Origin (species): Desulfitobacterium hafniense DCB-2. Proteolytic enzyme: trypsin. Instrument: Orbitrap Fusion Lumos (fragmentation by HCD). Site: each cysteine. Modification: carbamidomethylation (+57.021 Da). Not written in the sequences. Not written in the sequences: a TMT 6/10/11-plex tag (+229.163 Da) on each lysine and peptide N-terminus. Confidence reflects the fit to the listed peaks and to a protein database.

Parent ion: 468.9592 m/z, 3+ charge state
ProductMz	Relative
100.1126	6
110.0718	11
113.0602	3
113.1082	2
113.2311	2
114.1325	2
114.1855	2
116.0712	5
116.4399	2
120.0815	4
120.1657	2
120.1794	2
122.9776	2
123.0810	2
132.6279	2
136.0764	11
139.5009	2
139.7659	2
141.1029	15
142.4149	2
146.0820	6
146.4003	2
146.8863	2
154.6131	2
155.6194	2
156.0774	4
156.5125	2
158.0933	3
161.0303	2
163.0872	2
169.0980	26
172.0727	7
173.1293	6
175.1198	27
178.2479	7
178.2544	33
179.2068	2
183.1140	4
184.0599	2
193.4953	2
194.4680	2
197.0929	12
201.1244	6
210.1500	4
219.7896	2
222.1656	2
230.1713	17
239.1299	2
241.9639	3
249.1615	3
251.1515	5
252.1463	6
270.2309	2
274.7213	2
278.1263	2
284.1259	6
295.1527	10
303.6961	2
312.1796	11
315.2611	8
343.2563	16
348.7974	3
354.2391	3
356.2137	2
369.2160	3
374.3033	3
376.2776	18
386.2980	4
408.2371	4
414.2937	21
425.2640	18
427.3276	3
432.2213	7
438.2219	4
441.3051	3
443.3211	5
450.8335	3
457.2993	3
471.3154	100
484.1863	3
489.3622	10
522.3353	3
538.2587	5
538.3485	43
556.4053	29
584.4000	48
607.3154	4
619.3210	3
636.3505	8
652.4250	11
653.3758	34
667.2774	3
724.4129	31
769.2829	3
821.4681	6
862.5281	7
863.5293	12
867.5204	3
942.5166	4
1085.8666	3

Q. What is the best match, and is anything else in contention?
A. LAGLPAN(+0.98)LLHR
Certainty: 99%
Alternatives: -

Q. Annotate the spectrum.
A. 110.0718: imm. H, 141.1029: internal-PA-CO, 158.0933: y1-NH3, 169.0980: internal-PA, 175.1198: y1, 230.1713: tag ion, 251.1515: internal-LH, 284.1259: internal-PAN(+0.98), 295.1527: y2-NH3, 312.1796: y2, 315.2611: a1, 343.2563: b1, 386.2980: a2, 408.2371: y3-NH3, 414.2937: b2, 425.2640: y3, 443.3211: a3, 471.3154: b3, 538.3485: y4, 556.4053: a4, 584.4000: b4, 636.3505: y5-NH3, 653.3758: y5, 724.4129: y6, 821.4681: y7, 867.5204: b7

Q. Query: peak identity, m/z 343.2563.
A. mz=343.2563; ion=b1; description=the first residue (L), charge 1+

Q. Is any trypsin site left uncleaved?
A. Missed sites: 0.